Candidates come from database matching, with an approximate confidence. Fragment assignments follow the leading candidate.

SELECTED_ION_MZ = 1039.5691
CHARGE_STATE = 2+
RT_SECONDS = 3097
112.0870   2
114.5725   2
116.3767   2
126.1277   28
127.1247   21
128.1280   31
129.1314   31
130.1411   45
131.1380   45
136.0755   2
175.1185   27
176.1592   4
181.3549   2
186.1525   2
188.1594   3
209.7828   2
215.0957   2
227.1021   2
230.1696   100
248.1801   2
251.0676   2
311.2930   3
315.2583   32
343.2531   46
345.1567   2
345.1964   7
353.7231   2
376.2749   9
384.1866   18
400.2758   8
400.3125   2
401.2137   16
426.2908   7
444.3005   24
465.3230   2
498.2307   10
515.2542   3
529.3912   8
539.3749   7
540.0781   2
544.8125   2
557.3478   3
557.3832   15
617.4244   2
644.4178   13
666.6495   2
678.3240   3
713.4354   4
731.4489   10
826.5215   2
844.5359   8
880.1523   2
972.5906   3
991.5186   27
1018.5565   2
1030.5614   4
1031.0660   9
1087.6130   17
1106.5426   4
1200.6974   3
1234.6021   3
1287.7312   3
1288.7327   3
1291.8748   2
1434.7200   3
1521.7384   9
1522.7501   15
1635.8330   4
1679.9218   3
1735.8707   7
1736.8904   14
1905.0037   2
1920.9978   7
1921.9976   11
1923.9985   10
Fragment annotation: 175.1185 y1 +R; 401.2137 y3 +PE; 515.2542 y4 +N; 678.3240 y5 +Y; 991.5186 y8 +LSI; 1106.5426 y9 +D; 1234.6021 y10 +Q; 1434.7200 y12 +SL; 1521.7384 y13 +S; 1735.8707 y15 +TI; 972.5906 b9; 1087.6130 b10 +D; 1200.6974 b11 +L; 1287.7312 b12 +S; 384.1866 y3-NH3; 498.2307 y4-NH3; 1030.5614 parent-H2O²⁺; 1031.0660 parent-NH3²⁺; 112.0870 imm(R-NH3); 136.0755 imm(Y); 1288.7327 b12 13C; 1522.7501 y13 13C
Candidate peptides:
#1 TKITISSLQDLSIYNPER (good, 90%)
PTMs: none
Explained intensity: 24%
Protein match: Insulin-like growth factor 2 mRNA-binding protein 2 (IGF2BP2, Q9Y6M1)
Residues: 306-323
Observed mass: 2077.124 Da
Order not shown by the fragments: T1-I3, T4-I5, S7-L8, P16-E17

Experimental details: Origin (species): Homo sapiens. The sample: strain: U1810; material: lung cancer cell line cells; time: 32 h after transfection; method: TMT-10plex, HiRIEF, Q Exactive. Which fragmentation method? HCD.